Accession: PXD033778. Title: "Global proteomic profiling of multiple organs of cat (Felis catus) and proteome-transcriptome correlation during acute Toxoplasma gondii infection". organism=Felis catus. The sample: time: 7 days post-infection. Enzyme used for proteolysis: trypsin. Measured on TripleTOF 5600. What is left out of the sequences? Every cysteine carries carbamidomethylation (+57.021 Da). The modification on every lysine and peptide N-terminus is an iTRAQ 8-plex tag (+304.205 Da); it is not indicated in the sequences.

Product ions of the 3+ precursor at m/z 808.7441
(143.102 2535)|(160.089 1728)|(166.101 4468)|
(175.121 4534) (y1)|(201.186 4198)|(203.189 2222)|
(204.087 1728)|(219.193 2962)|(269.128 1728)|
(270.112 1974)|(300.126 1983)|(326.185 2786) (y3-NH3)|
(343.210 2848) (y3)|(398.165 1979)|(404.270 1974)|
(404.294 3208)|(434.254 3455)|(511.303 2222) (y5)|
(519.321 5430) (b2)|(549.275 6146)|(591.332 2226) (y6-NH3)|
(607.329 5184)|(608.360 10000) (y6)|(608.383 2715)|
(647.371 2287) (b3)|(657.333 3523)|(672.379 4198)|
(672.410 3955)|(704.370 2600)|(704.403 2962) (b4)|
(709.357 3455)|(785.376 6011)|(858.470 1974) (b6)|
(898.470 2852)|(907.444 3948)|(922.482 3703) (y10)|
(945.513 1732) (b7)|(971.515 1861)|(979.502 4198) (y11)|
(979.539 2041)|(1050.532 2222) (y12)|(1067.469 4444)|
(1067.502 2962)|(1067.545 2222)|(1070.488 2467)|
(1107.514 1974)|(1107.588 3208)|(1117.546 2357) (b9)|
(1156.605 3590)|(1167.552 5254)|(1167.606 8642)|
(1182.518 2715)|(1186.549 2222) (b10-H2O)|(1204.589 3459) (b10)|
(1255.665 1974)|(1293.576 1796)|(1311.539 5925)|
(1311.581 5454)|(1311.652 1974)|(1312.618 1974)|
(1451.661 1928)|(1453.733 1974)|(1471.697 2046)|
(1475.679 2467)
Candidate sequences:
#1 VDQGPGSGDSLGAGGGAEPPAPAR [0.99]
Formula: C94[13C]7H162N31[15N]O37
Calculated mass: 2423.1984 Da
Precursor error: +5.0 ppm
Explained intensity: 28%
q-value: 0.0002
From protein: Opioid growth factor receptor (OGFr) conserved domain-containing protein (OGFR, A0ABI7WEV1)
Location: 482-505
Protein's organism: Felis catus
Neutral mass: 2423.210 Da